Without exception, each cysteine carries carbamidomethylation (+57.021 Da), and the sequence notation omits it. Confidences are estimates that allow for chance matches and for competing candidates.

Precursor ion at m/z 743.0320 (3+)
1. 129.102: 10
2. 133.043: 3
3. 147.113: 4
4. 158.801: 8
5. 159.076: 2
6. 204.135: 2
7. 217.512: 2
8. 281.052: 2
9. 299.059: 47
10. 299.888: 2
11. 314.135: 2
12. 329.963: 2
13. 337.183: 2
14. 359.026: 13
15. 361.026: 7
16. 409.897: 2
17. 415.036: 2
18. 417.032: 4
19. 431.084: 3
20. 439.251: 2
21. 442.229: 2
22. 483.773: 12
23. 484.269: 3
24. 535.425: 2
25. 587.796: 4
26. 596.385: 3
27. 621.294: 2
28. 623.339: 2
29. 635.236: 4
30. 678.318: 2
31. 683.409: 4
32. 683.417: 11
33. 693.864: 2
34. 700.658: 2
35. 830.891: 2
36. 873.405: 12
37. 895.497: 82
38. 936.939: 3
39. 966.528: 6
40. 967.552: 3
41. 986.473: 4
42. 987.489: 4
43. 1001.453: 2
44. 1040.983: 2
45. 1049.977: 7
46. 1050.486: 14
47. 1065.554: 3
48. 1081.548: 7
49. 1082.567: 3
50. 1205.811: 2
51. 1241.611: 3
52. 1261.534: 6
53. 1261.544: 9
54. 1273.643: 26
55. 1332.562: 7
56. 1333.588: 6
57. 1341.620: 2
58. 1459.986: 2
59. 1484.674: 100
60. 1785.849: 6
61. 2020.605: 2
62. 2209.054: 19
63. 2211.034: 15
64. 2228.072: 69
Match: KPESPYGNLCDAPDSPRPVK
Confidence: 99%
Modified residues: only the fixed ones
Formula: C96H151N27O32S
Calculated mass: 2226.0739 Da
Precursor mass error: +0.1 ppm
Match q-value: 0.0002
Species: Homo sapiens
Observed mass: 2226.074 Da
Fragment annotation:
  129.10 y1-H2O
  133.04 immonium C(cam)
  147.11 y1
  314.14 PES internal
  337.18 b3-H2O
  439.25 y8-H2O 2+
  442.23 b4
  483.77 y9 2+
  596.39 y5
  621.29 y11 2+
  683.42 y6
  873.41 b8
  895.50 y8
  936.94 y17 2+
  966.53 y9
  986.47 b9
  1001.45 y18 2+
  1040.98 b19 2+
  1049.98 y19 2+
  1050.49 y19 2+ M+1
  1081.55 y10
  1241.61 y11
  1261.54 b11
  1332.56 b12
  1785.85 y16

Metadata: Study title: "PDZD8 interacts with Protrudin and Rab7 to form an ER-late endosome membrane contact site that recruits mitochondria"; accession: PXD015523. The sample was obtained from Homo sapiens. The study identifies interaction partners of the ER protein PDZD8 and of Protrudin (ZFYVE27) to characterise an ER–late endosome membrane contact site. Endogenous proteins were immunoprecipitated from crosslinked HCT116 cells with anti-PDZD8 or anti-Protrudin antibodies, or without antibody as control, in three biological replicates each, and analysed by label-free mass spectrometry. Sample details: strain: HCT116; material: cells; treatment: DSP crosslinking; extract: immunoprecipitation, on-bead tryptic digest. Proteins were proteolysed with trypsin. Data were collected on Q Exactive Plus. Processing: isotope clusters collapsed and converted to charge 1; other peaks left as measured.